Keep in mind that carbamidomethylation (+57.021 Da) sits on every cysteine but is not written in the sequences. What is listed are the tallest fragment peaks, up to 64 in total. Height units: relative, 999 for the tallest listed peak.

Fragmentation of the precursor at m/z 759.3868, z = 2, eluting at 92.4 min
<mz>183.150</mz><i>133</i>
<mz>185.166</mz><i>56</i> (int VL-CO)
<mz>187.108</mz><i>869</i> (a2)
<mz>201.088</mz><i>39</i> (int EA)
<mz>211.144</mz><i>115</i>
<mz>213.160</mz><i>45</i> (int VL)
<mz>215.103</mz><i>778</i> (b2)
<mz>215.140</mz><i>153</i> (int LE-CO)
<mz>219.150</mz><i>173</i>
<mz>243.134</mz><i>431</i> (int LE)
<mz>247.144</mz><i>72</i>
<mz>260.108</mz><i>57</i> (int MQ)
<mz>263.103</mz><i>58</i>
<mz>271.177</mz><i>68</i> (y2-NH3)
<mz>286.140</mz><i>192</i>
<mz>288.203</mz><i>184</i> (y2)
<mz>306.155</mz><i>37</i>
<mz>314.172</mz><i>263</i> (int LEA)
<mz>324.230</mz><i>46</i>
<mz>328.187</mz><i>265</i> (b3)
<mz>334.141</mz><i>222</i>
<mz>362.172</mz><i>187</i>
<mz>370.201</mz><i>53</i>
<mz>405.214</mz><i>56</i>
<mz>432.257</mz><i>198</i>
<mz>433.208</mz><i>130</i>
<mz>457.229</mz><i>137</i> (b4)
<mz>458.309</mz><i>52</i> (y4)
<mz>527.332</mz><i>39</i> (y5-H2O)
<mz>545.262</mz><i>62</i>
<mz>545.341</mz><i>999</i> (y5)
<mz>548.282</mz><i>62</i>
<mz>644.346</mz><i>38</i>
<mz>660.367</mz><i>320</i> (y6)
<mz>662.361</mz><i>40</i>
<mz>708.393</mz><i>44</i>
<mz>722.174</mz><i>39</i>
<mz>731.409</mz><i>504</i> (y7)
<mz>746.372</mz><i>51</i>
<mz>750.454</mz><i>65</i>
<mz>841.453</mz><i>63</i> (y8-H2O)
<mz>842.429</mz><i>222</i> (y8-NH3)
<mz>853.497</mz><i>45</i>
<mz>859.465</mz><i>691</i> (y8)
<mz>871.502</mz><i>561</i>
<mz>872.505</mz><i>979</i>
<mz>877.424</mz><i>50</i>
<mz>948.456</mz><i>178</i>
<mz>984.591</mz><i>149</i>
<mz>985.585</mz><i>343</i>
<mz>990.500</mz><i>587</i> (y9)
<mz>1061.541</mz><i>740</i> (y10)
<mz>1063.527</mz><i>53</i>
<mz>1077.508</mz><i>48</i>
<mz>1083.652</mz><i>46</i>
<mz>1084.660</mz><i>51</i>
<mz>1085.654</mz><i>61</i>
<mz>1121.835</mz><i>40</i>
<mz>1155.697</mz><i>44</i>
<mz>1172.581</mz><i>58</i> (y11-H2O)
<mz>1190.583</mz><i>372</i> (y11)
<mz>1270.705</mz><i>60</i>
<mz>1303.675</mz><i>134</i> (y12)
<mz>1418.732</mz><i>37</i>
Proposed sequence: DVLEAMQADSGIRL
Estimated confidence: 0.99
Other contenders: none in contention
Mods: none; Theoretical neutral mass: 1516.7555 Da; Error: +2.3 ppm; Neutral mass: 1516.759 Da; Residues the ladder does not order: D1-V2, G11-I12, R13-L14

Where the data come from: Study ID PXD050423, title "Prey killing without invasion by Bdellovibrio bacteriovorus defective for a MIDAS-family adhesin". Enzyme used for proteolysis: trypsin. Fragment spectra were generated by HCD and measured on Q Exactive.